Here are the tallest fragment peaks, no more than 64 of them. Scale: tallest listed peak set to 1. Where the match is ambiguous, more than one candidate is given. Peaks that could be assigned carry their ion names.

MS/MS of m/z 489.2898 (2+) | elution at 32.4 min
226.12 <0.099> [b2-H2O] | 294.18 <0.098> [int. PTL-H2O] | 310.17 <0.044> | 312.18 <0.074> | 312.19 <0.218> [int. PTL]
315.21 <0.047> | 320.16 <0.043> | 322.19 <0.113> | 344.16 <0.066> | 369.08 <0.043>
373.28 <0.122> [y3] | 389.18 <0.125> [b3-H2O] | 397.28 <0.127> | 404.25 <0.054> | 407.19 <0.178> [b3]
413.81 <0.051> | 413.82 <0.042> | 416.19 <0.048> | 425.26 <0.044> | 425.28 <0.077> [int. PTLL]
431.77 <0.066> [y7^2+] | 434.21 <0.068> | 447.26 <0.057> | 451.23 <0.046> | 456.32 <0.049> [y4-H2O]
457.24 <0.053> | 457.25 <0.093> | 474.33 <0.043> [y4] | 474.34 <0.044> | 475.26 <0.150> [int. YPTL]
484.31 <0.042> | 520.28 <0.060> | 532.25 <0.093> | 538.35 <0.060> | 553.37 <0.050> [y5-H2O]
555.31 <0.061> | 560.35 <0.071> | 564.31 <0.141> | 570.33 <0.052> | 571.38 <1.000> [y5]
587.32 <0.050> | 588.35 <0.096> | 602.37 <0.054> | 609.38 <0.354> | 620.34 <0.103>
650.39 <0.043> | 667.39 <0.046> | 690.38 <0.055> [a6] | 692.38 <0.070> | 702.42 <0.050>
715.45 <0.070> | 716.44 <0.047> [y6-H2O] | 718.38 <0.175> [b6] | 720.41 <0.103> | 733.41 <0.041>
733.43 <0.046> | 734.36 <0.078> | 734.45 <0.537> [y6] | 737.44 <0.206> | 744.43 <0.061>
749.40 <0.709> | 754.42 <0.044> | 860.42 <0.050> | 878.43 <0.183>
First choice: DKYPTLLK
Confidence: 99%
Chemical formula: C46H76N10O13; Calculated monoisotopic mass: 976.5593 Da; Matched intensity: 42%; Bonds covered: 6 of 7; Protein: Rho guanine nucleotide exchange factor 7 (ARHGEF7, Q14155); Residues: 411-418; Taxon: Homo sapiens; Measured neutral mass: 976.565 Da; Order not shown by the fragments: L7-K8

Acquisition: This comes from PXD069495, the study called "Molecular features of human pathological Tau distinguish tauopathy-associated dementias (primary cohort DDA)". Sample: Homo sapiens. Sample details: material: cerebral cortex; clinical group: chronic traumatic encephalopathy; extract: sarkosyl-insoluble fraction. Proteins were cut into peptides with trypsin. Acquired on timsTOF Pro.